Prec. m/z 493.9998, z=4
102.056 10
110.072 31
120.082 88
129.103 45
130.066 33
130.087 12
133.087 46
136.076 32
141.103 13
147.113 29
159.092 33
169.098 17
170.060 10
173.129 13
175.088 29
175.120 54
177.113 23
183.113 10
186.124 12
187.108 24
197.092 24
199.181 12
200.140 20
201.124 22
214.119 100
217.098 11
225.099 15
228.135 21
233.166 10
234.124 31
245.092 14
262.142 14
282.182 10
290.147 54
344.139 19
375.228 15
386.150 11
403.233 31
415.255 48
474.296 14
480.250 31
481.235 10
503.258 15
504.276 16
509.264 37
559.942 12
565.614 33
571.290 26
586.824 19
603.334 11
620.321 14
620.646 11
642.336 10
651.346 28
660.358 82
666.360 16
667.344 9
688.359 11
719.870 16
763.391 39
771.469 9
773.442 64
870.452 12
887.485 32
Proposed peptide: NFWSHETRLPSNTLDR - firm
Mods: none; Chemical formula: C86H129N27O27; Monoisotopic mass: 1971.9551 Da; Error: +7.6 ppm; Matched intensity: 36%; Taxon: Homo sapiens; Residues the ladder does not order: T7-N12
Matched peaks: 102.056 E immonium; 110.072 H immonium; 120.082 F immonium; 159.092 W immonium; 175.120 y1; 234.124 a2; 245.092 b2-NH3; 290.147 y2; 403.233 y3; 480.250 y12^3+; 504.276 y4; 509.264 y13^3+; 571.290 y14^3+; 586.824 y10^2+; 620.321 y15^3+; 642.336 y11-H2O^2+; 651.346 y11^2+; 719.870 y12^2+; 763.391 y13^2+

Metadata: Taxonomy: Homo sapiens. Sample conditions: material: cell line; clinical group: cervical cancer; strain: ME180C13. Peptides were produced with trypsin as the protease. Fragmentation used: HCD.